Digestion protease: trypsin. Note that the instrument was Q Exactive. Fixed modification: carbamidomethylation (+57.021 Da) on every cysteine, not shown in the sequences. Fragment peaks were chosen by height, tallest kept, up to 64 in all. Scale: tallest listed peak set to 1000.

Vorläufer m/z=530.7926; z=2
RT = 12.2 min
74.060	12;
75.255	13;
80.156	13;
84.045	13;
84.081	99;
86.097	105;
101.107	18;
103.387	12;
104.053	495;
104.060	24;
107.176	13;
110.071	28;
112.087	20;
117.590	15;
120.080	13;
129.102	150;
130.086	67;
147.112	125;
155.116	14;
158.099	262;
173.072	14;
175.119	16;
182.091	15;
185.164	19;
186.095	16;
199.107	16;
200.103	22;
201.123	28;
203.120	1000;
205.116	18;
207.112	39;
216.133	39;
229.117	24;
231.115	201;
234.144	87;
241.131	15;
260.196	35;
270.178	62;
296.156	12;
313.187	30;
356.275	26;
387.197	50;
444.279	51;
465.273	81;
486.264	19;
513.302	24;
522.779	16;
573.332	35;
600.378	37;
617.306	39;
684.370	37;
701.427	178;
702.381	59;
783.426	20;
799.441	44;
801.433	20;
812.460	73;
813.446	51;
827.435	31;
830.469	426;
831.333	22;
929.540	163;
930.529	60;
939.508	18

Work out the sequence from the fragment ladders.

Precursor (2+) at m/z 530.7926: neutral mass 1059.571 Da.

In the y series, reading runs from the C-terminus and begins at water plus a proton (19.018):
y1 147.112: +128.094 = K
y2 234.144: +87.032 = S
y4 444.279: +210.135 = maybe L/I + P; order not shown
y5 600.378: +156.099 = R
y6 701.427: +101.049 = T
y7 830.469: +129.042 = E
y8 929.540: +99.071 = V
From the final y ion to the whole peptide (MH+): 131.04 = M

Beginning at a proton (1.007), read the b ions from the N-terminus:
b2 231.115: +230.108 = maybe E + T, or M + V; order not shown
b? 617.306: +386.191 = a stretch that the mass alone does not identify
b? 827.435: +210.129 = maybe L/I + P; order not shown
MH+ less water exceeds the last b ion by 215.13, corresponding to maybe K + S; order not shown

Partial sequence: MVETR(210.129 Da)SK.

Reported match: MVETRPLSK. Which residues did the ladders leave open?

Gap 210.129 -> PL (210.137)
Its calculated mass is 1059.575 Da, and the precursor gives 1059.571.

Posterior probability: 99%
Fragment ions: 203.120 a2; 104.053 M immonium; 830.469 y7; 231.115 b2; 701.427 y6; 929.540 y8; 129.102 y1-18; 147.112 y1; 86.097 L/I immonium; 84.081 K-17 immonium; 234.144 y2; 465.273 y8^2; 812.460 y7-18; 130.086 y1-17; 444.279 y4; 813.446 y7-17; 387.197 internal ETR; 799.441 a7; 617.306 b5; 216.133 y2-18; 600.378 y5; 827.435 b7; 201.123 internal LS; 229.117 internal VE; 112.087 R-17 immonium; 486.264 internal VETR; 101.107 K immonium; 84.045 E-18 immonium; 74.060 T immonium